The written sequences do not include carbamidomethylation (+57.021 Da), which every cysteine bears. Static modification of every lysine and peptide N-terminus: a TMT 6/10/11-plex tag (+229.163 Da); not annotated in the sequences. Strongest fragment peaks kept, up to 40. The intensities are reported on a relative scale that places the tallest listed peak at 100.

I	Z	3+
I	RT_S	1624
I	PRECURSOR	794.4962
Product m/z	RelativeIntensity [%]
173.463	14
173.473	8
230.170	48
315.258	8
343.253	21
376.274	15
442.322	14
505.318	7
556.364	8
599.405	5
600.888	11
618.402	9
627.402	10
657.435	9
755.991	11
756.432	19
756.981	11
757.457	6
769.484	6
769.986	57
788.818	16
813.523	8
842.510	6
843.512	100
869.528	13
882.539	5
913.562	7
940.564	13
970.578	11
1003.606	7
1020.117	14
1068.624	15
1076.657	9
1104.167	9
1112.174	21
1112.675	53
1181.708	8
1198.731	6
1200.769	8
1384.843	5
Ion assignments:
y1 376.274
y2 505.318
y3 618.402
y5 843.512
y6 1200.769
y6++ 600.888
y7++ 657.435
y9++ 756.981
y10++ 813.523
y12++ 913.562
y13++ 970.578
y14++ 1020.117
b1 343.253
b2 442.322
b3 556.364
b4 627.402
b6 869.528
b7 940.564
b8 1068.624
b9 1181.708
b10++ 769.986
b12++ 882.539
b14++ 1003.606
a1 315.258
a4 599.405
precursor-NH3+++ 788.818
tag ion 230.170
Peptide call: LVNAEIAQLKPQIEK (confidence 99%)
PTMs: only the fixed ones; Intensity explained: 73%; Bonds covered: 13 of 14; Taxon: Chaetomium thermophilum; Neutral mass: 2380.467 Da

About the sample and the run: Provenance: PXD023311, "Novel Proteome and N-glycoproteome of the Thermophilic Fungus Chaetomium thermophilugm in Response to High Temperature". Taxon: Thermochaetoides thermophila. Mycelium ground in liquid nitrogen, phenol extraction, trypsin digestion, TMT-10plex labelling, high-pH reversed-phase fractionation; HILIC glycopeptide enrichment with PNGase F deglycosylation; nanoLC-MS/MS data-dependent acquisition on Orbitrap. Experimental condition: strain: CGMCC 3.17990; material: mycelium; medium: CCM medium; time: 3 days growth; temperature: 30, 50 and 55 °C mixed in one TMT set; fraction: 16. The peptides result from digestion with trypsin. Setup: Q Exactive Plus, HCD.